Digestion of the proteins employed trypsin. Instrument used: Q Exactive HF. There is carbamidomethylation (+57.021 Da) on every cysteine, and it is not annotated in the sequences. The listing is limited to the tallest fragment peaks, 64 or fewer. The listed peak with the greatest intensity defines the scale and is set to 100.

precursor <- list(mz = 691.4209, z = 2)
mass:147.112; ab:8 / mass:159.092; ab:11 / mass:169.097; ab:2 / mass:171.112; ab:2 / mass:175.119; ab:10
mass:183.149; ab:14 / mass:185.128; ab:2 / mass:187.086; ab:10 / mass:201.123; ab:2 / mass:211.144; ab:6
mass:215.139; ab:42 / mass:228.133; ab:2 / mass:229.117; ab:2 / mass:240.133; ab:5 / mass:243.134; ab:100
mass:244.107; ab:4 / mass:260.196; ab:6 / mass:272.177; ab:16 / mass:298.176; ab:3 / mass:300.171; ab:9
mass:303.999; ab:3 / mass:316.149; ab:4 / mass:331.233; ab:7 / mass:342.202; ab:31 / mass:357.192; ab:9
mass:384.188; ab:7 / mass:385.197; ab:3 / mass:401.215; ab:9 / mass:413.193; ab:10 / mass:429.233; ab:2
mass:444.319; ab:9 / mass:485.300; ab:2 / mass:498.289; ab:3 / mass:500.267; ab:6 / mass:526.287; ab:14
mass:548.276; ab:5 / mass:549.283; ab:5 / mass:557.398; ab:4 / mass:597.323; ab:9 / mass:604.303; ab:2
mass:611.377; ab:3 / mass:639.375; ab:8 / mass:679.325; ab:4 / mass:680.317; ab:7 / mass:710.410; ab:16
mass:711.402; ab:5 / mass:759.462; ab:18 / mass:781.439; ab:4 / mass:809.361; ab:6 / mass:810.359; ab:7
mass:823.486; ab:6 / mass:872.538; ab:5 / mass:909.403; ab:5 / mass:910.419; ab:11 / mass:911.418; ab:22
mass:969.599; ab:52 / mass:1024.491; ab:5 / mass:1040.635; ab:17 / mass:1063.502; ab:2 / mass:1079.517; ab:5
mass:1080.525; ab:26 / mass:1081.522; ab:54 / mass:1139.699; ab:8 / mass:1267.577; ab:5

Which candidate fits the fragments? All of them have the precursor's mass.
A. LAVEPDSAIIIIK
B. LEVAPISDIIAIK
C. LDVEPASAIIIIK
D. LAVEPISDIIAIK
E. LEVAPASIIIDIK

B fits best. Matched b and y ions: 6 for A, 14 for B, 3 for C, 11 for D and 10 for E.

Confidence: 0.99
Peak assignments: 147.112: y1 | 260.196: y2 | 331.233: y3 | 444.319: y4 | 557.398: y5 | 759.462: y7 | 872.538: y8 | 969.599: y9 | 485.300: y9++ | 1040.635: y10 | 1139.699: y11 | 243.134: b2 | 342.202: b3 | 710.410: b7 | 215.139: a2 | 169.097: internal AP | 171.112: internal VA | 183.149: internal PI-CO | 185.128: internal IA | 201.123: internal IS | 211.144: internal PI | 229.117: internal EV | 298.176: internal PIS | 316.149: internal ISD | 429.233: internal ISDI | 526.287: internal PISDI